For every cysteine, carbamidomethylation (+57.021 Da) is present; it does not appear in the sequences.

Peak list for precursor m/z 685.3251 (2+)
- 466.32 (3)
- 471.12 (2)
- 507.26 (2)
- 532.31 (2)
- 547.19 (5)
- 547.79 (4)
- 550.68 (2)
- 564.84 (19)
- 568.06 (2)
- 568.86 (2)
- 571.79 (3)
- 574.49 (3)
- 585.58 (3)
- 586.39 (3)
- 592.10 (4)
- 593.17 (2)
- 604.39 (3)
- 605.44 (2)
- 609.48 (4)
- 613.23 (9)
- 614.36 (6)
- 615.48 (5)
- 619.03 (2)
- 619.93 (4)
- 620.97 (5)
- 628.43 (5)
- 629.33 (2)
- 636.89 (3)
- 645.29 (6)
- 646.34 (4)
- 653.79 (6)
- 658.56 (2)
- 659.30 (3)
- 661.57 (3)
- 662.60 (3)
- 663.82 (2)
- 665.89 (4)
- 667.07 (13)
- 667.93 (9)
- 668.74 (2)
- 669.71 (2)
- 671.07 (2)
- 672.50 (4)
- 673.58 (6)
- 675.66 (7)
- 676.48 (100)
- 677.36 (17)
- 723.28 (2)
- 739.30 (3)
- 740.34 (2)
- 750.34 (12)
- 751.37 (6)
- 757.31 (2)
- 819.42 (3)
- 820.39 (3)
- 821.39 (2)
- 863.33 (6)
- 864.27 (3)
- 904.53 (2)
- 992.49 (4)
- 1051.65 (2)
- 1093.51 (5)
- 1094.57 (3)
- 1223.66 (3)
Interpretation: EFTEIHFFGDK
Confidence: 99%
Mass error: +0.5 ppm
Bond coverage: 6 of 10
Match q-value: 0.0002
From protein: Phosphomannomutase (KP509_29G040100, A0A8T2R658)
Species: Ceratopteris richardii
Observed mass: 1368.636 Da
Order taken from the database: E1-F2, F8-K11
Interpreted peaks:
- 466.32 (3) y4
- 471.12 (2) n/a
- 507.26 (2) b4
- 532.31 (2) n/a
- 547.19 (5) n/a
- 547.79 (4) n/a
- 550.68 (2) n/a
- 564.84 (19) n/a
- 568.06 (2) n/a
- 568.86 (2) n/a
- 571.79 (3) n/a
- 574.49 (3) n/a
- 585.58 (3) n/a
- 586.39 (3) n/a
- 592.10 (4) n/a
- 593.17 (2) n/a
- 604.39 (3) n/a
- 605.44 (2) n/a
- 609.48 (4) n/a
- 613.23 (9) y5
- 614.36 (6) n/a
- 615.48 (5) n/a
- 619.03 (2) n/a
- 619.93 (4) n/a
- 620.97 (5) n/a
- 628.43 (5) n/a
- 629.33 (2) n/a
- 636.89 (3) n/a
- 645.29 (6) n/a
- 646.34 (4) n/a
- 653.79 (6) n/a
- 658.56 (2) n/a
- 659.30 (3) n/a
- 661.57 (3) n/a
- 662.60 (3) n/a
- 663.82 (2) n/a
- 665.89 (4) n/a
- 667.07 (13) n/a
- 667.93 (9) n/a
- 668.74 (2) n/a
- 669.71 (2) n/a
- 671.07 (2) n/a
- 672.50 (4) n/a
- 673.58 (6) n/a
- 675.66 (7) n/a
- 676.48 (100) precursor-H2O++
- 677.36 (17) n/a
- 723.28 (2) n/a
- 739.30 (3) b6-H2O
- 740.34 (2) n/a
- 750.34 (12) y6
- 751.37 (6) y6 isotope
- 757.31 (2) b6
- 819.42 (3) n/a
- 820.39 (3) n/a
- 821.39 (2) n/a
- 863.33 (6) y7
- 864.27 (3) y7 isotope
- 904.53 (2) n/a
- 992.49 (4) y8
- 1051.65 (2) n/a
- 1093.51 (5) y9
- 1094.57 (3) y9 isotope
- 1223.66 (3) n/a

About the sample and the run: The sample is from Ceratopteris richardii. Sample details: run type: fraction series; material: frond extract; extract: native extract, size exclusion chromatography. The enzyme used for digestion was trypsin. MS/MS acquired on Orbitrap Fusion. Expect fragment mass errors of up to 0.5 m/z.